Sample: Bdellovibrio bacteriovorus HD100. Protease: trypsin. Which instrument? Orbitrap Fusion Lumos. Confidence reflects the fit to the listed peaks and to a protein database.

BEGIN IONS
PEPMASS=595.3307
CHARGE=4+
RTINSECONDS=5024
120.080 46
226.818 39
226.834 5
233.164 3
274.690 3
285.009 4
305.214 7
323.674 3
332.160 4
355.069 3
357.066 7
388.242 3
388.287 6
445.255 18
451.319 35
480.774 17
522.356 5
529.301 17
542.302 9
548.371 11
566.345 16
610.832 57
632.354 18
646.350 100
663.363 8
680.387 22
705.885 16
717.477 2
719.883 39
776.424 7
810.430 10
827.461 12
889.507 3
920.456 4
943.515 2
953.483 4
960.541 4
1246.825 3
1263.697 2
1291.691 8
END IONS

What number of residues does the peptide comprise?
Number of residues: 15.

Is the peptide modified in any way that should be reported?
Yes, the peptide carries a TMTpro tag on the N-terminus and a TMTpro tag on K15.

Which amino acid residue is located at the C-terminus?
Lysine, symbol K.

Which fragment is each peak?
451.32 -> y1+, 566.35 -> y2+, 680.39 -> y3+, 827.46 -> y4+, 889.51 -> b5+, 445.26 -> b5++, 960.54 -> b6+, 480.77 -> b6++, 529.30 -> b7++, 610.83 -> b8++, 1291.69 -> b9+, 646.35 -> b9++, 719.88 -> b10++, 776.42 -> b11++, 663.36 -> y3-NH3+, 810.43 -> y4-NH3+, 943.52 -> b6-NH3+, 1263.70 -> a9+, 332.16 -> internal APY, 120.08 -> imm(F), 305.21 -> whole tag

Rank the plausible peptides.
(+304.21)-RIAEDAPYAFLFNDK(+304.21) (prob. 99%)

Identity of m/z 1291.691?
The annotation at m/z 1291.691 is b9+, which stands for the first 9 residues (RIAEDAPYA), charge 1+.

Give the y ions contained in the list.
y1, y2, y3 and y4.